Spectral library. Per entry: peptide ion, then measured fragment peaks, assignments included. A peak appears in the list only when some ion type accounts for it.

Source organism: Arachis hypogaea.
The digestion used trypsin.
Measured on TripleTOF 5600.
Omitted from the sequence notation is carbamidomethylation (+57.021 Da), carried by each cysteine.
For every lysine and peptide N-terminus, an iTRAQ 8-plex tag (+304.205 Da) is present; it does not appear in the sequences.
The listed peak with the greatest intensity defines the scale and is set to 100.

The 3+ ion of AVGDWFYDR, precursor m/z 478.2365
136.076|42 <Y immonium>
157.097|17 <int. VG>
158.094|18 <y1-NH3>
159.093|100 <W immonium>
175.121|45 <y1>
273.120|20 <y2-NH3>
290.151|12 <y2>
348.250|15 <a1>
376.248|82 <b1>
453.211|55 <y3>
475.319|24 <b2>
532.342|17 <b3>
600.280|45 <y4>
647.362|30 <b4>
786.351|20 <y5>
901.397|5 <y6>
Conf.: 99%

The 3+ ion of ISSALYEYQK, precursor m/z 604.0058
136.078|100 <Y immonium>
293.113|6 <int. YE>
390.298|9 <a1>
418.290|27 <b1>
451.317|38 <y1>
487.320|7 <b2-H2O>
505.330|10 <b2>
562.350|16 <y2-NH3>
574.344|14 <b3-H2O>
579.386|12 <y2>
592.367|13 <b3>
645.378|15 <b4-H2O>
663.405|19 <b4>
742.443|7 <y3>
748.485|7 <a5>
776.492|30 <b5>
853.467|4 <y4-H2O>
871.478|5 <y4>
939.539|11 <b6>
1068.599|12 <b7>
Conf.: 99%

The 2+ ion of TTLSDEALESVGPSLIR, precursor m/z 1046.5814
175.118|53 <y1>
305.214|63 <intact tag>
406.252|81 <b1>
585.375|42 <y5>
620.402|40 <b3>
642.404|88 <y6>
741.462|30 <y7>
822.455|96 <b5>
828.481|100 <y8>
951.503|52 <b6>
957.554|47 <y9>
1135.605|87 <b8>
1141.636|52 <y11>
1252.679|34 <y12-H2O>
1264.653|45 <b9>
1270.689|46 <y12>
1385.725|40 <y13>
Conf.: 99%

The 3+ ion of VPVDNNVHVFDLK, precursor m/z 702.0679
110.072|54 <H immonium>
312.159|10 <int. PVD>
376.281|12 <a1>
404.278|100 <b1>
451.315|28 <y1>
564.412|14 <y2>
679.429|8 <y3>
826.511|21 <y4>
829.479|10 <b5>
842.455|7 <y12-NH3(2+)>
925.579|10 <y5>
943.516|19 <b6>
1042.595|14 <b7>
1062.627|7 <y6>
1179.636|11 <b8>
1700.910|12 <y12>
Conf.: 99%